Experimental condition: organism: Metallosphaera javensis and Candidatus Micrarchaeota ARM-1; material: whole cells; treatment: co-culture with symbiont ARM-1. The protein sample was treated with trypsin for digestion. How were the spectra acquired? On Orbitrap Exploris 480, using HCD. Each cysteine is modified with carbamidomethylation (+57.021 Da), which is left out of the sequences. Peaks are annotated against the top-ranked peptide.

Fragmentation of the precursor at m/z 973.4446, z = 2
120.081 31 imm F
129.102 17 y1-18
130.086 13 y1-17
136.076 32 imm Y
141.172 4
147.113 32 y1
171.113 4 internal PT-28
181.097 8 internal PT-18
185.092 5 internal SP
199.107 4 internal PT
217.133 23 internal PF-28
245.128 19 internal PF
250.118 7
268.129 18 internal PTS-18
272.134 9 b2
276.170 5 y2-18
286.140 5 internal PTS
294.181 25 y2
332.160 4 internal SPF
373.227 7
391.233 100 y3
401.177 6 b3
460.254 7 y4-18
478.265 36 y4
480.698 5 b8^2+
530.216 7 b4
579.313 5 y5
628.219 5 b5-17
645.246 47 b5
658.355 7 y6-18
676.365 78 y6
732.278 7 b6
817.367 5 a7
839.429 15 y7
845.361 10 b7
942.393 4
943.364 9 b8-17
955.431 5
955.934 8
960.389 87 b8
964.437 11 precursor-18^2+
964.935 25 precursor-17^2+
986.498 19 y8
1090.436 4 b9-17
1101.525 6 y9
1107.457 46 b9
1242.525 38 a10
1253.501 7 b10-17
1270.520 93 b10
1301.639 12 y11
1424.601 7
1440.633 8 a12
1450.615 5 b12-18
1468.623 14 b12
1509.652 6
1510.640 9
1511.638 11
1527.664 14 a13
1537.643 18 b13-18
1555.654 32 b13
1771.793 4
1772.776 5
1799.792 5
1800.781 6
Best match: RDEEDSIDFYPTSPFK (0.99)
Modified residues: none
Calculated monoisotopic mass: 1944.8741 Da
Precursor mass error: +0.3 ppm
Matched intensity: 92%
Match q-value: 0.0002
Residues whose order the peaks leave open: R1-D2